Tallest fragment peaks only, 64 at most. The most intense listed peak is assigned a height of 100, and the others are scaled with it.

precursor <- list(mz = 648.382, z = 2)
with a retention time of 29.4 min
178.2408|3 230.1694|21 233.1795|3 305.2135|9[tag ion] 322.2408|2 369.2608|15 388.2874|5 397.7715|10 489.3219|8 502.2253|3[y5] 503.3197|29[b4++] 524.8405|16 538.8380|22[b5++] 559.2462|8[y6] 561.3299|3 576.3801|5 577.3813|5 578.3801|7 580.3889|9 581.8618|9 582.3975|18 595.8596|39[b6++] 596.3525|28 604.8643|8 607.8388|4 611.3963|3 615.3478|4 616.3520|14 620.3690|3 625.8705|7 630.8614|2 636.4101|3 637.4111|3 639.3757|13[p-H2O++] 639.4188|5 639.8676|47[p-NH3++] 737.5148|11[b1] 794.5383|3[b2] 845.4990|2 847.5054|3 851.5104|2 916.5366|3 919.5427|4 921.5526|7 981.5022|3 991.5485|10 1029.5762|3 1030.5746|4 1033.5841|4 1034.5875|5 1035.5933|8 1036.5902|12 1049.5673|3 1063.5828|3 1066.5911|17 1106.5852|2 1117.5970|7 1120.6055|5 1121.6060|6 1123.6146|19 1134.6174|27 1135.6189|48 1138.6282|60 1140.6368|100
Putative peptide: (+304.21)-K(+304.21)GPNANS (prob. 90%)
Modified residues: a TMTpro tag on the N-terminus and a TMTpro tag on K1; Elemental formula: C43[13C]14H96N12[15N]4O17; Calculated monoisotopic mass: 1294.7490 Da; Intensity explained: 24%; Bond coverage: 5 of 6; Protein's organism: Homo sapiens; Order not fixed by the main ion series: P3-N4

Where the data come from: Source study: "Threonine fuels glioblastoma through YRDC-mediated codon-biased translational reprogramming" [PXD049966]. Organism(s): Homo sapiens. Conditions of this sample: strain: GSC456; material: glioblastoma stem cells; health: glioblastoma; fraction: 04. enzyme=trypsin. MS/MS on Orbitrap Fusion Lumos, fragmentation by HCD.